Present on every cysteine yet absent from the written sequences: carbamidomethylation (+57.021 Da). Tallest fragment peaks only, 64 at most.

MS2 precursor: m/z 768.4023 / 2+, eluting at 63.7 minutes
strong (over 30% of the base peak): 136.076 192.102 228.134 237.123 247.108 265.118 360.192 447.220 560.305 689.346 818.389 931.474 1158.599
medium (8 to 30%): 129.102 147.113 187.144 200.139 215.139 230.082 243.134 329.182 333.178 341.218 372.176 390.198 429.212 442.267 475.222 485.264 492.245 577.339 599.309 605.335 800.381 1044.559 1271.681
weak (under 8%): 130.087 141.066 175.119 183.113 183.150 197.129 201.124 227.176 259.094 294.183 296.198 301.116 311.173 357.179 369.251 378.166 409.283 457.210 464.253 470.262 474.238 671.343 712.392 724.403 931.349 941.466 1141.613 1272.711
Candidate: YTLNILEEIGGGQ[Deamidated]K (near certain, 99%)
Molecular formula: C68H110N16O24
Calculated mass: 1534.7879 Da
Precursor error: +1.4 ppm
Matched intensity: 86%
Source protein: Plastin-2 (LCP1, P13796)
Neutral mass: 1534.790 Da
Residues whose order the peaks leave open: Y1-T2, G12-Q13
Labelled peaks: y1-H2O = 129.102; y1-NH3 = 130.087; Imm-Y = 136.076; y1 = 147.113; int(TL-CO) = 187.144; int(TL-H2O) = 197.129; int(LN-CO) = 200.139; int(TL) = 215.139; int(IL) = 227.176; int(LN) = 228.134; a2 = 237.123; int(LE) = 243.134; b2-H2O = 247.108; int(EE) = 259.094; b2 = 265.118; int(GGGQ[Deamidated]) = 301.116; int(TLN-H2O) = 311.173; int(TLN) = 329.182; y3 = 333.178; int(LNI) = 341.218; int(EIGG) = 357.179; b3-H2O = 360.192; int(LEE) = 372.176; y4 = 390.198; int(TLNI) = 442.267; y5 = 447.220; a4 = 464.253; int(NILE) = 470.262; b4-H2O = 474.238; b4-NH3 = 475.222; int(ILEE) = 485.264; b4 = 492.245; y6 = 560.305; a5 = 577.339; b5 = 605.335; y7-H2O = 671.343; y7 = 689.346; y8-H2O = 800.381; y8 = 818.389; y9 = 931.474; y10 = 1044.559; y11 = 1158.599; y12 = 1271.681

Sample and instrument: Sample: Homo sapiens. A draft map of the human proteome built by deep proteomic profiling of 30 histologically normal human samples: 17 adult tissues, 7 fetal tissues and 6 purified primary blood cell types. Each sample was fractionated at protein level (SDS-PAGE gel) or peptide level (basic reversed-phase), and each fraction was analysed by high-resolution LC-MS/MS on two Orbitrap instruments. The sample: clinical group: histologically normal; time: adult; material: monocytes; extract: basic reversed-phase peptide fractionation; method: basic reversed-phase fractionation, LTQ Orbitrap Elite; fraction: 24. Cleaved with trypsin. Method used for fragmentation: HCD.